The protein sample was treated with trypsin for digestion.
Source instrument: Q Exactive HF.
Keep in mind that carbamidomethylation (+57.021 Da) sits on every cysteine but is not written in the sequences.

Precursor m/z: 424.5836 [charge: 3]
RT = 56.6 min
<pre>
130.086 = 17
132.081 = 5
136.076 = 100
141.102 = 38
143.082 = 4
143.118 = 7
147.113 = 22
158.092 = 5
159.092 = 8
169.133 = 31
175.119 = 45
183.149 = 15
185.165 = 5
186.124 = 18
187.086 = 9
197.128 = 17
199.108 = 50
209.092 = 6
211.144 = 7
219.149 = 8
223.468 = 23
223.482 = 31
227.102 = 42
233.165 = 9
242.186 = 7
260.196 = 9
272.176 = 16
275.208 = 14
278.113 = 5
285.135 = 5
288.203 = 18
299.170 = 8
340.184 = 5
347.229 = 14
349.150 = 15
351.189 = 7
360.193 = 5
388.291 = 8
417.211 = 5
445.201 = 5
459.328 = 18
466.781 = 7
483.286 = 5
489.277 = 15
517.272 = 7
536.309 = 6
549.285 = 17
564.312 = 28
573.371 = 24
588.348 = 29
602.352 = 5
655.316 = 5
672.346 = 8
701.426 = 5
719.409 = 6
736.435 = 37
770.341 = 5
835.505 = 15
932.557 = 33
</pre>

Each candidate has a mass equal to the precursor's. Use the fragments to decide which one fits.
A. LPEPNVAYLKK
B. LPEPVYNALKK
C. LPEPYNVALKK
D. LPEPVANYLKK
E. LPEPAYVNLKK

LPEPVYNALKK, candidate B.

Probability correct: 99%
Interpreted peaks: y1-17 = 130.086, imm. Y = 136.076, y1 = 147.113, a2 = 183.149, b2 = 211.144, y2 = 275.208, internal-NAL = 299.170, b3 = 340.184, internal-YNA = 349.150, internal-PVY = 360.193, y3 = 388.291, y4 = 459.328, y8^2 = 466.781, b5 = 536.309, y5 = 573.371, y6-17 = 719.409, y6 = 736.435, y7 = 835.505, y8 = 932.557